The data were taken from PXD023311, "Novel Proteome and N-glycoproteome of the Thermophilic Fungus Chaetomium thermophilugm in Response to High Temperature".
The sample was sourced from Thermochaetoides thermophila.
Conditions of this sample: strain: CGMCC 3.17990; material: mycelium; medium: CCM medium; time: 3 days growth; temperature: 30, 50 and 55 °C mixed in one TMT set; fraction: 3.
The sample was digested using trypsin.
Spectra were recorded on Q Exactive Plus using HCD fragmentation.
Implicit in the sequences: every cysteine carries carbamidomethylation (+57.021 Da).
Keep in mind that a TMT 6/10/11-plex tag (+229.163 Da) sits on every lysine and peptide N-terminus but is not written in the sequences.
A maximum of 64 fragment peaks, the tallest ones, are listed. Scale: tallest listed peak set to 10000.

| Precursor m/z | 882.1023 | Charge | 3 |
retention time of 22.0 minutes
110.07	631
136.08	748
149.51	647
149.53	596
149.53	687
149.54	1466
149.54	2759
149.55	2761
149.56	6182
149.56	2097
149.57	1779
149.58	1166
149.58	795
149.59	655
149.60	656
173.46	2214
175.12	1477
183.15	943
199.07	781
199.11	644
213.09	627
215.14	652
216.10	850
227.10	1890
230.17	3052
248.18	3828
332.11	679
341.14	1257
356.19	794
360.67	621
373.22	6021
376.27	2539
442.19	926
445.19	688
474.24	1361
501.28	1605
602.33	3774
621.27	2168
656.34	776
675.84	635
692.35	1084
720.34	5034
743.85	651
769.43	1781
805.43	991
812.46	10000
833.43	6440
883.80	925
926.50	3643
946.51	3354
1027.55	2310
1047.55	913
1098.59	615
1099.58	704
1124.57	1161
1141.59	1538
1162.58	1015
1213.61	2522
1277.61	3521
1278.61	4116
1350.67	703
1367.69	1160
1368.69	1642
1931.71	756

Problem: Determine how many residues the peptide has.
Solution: Residues: 21.

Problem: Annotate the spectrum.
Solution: 175.12 y1, 199.11 internal-PT, 213.09 internal-DP, 215.14 internal-LT, 216.10 internal-NT, 227.10 internal-PE, 230.17 cleaved tag, 332.11 internal-TDD, 341.14 internal-PEN, 356.19 y3-NH3, 373.22 y3, 442.19 internal-PENT, 445.19 internal-LTDD, 474.24 b2, 501.28 y4, 602.33 y5, 621.27 b3, 656.34 b4-CH4SO, 675.84 y12-NH3++, 692.35 a4, 720.34 b4, 769.43 b5-CH4SO, 805.43 a5, 812.46 y7, 833.43 b5, 926.50 y8, 946.51 b6, 1027.55 y9, 1047.55 b7, 1098.59 b8-CH4SO, 1099.58 b8-CH4SO iso1, 1124.57 y10-NH3, 1141.59 y10, 1162.58 b8, 1213.61 b9-CH4SO, 1277.61 b9, 1278.61 b9 iso1, 1350.67 y12-NH3, 1367.69 y12, 1368.69 y12 iso1

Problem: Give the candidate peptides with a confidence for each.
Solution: EDM(ox)VILTDDPENTNPITQPTR
Conf.: confident

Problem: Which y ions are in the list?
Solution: y1, y3, y4, y5, y7, y8, y9, y10 and y12.

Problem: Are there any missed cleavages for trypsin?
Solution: There are none.